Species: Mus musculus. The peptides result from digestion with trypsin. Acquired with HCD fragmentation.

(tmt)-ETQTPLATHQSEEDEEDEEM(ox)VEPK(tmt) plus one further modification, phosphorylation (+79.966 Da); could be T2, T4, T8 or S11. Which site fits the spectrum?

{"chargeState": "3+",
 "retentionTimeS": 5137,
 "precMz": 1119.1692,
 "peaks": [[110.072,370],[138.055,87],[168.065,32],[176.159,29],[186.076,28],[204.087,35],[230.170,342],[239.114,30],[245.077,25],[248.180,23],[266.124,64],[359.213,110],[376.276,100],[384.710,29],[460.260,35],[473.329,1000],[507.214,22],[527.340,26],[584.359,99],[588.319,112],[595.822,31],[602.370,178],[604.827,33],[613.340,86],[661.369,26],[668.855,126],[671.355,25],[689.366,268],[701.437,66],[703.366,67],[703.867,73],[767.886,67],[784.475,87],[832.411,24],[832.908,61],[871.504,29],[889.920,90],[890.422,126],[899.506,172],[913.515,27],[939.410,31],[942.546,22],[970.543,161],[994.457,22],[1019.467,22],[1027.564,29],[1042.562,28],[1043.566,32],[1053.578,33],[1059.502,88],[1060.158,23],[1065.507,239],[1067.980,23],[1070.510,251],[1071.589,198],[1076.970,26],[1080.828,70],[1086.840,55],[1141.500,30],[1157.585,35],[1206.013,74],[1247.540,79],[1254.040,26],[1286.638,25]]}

It sits on S11: (tmt)-ETQTPLATHQS(ph)EEDEEDEEM(ox)VEPK(tmt). S11 accounts for b(9)²⁺ at 604.827, b(10)²⁺ at 668.855 and b(8) at 1071.589, which T8 cannot do. Modification at S11 explains b(4) at 689.366, b(6) at 899.506 and b(8) at 1071.589; modification at T4 does not. On the basis of b(4) at 689.366, b(6) at 899.506 and b(8) at 1071.589, the site that fits is S11, not T2.

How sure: 99%
Fragment assignments:
imm H: 110.072
cleaved tag: 230.170
int TH: 239.114
int ED: 245.077
int HQ: 266.124
b(1): 359.213
y(1): 376.276
b(2): 460.260
y(2): 473.329
y(3)-H2O: 584.359
b(3): 588.319
b(9)-H2O²⁺: 595.822
y(3): 602.370
b(9)²⁺: 604.827
a(4): 661.369
b(10)²⁺: 668.855
b(4)-H2O: 671.355
b(4): 689.366
y(4): 701.437
b(11)-H3PO4²⁺: 703.366
b(11)-H3PO4²⁺ isotope: 703.867
b(12)-H3PO4²⁺: 767.886
y(5)-CH4SO: 784.475
b(13)-H3PO4²⁺: 832.411
a(6): 871.504
b(14)-H3PO4²⁺: 889.920
b(14)-H3PO4²⁺ isotope: 890.422
b(6): 899.506
y(6)-CH4SO: 913.515
a(7): 942.546
b(7): 970.543
y(7)-CH4SO: 1042.562
y(7)-CH4SO isotope: 1043.566
b(8)-H2O: 1053.578
b(8): 1071.589
y(8)-CH4SO: 1157.585
y(9)-CH4SO: 1286.638